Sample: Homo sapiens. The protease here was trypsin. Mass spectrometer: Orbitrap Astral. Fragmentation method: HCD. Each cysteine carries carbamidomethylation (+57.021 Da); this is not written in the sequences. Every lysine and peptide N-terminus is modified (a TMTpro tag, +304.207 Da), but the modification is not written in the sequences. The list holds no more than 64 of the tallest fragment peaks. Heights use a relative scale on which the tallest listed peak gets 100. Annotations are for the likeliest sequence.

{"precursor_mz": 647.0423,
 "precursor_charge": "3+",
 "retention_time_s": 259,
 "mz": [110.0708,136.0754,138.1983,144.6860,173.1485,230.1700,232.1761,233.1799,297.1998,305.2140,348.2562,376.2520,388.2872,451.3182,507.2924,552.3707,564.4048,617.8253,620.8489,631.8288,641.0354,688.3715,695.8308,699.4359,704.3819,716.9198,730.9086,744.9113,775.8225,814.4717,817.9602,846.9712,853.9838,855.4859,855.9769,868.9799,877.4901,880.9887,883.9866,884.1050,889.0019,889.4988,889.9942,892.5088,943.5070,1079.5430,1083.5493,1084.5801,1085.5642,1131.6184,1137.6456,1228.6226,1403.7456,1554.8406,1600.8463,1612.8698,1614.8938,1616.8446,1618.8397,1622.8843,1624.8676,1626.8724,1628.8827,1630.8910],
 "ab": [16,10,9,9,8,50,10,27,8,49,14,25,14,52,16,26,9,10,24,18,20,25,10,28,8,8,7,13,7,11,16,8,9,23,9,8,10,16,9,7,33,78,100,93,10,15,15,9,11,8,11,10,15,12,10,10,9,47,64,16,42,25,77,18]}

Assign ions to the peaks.
305.2140: whole tag
348.2562: a1
376.2520: b1
451.3182: y1
507.2924: b2
552.3707: y2
620.8489: b6^2+
641.0354: precursor-H2O^3+
699.4359: y3
716.9198: y7^2+
744.9113: b8^2+
814.4717: y4
943.5070: y5

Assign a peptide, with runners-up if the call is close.
AMGKEDFTK
Est. probability: 99%

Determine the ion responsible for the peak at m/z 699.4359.
mz=699.4359; ion=y3; description=the last 3 residues (FTK), charge 1+

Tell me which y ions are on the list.
y1, y2, y3, y4, y5 and y7.

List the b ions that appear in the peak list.
b1, b2, b6 and b8.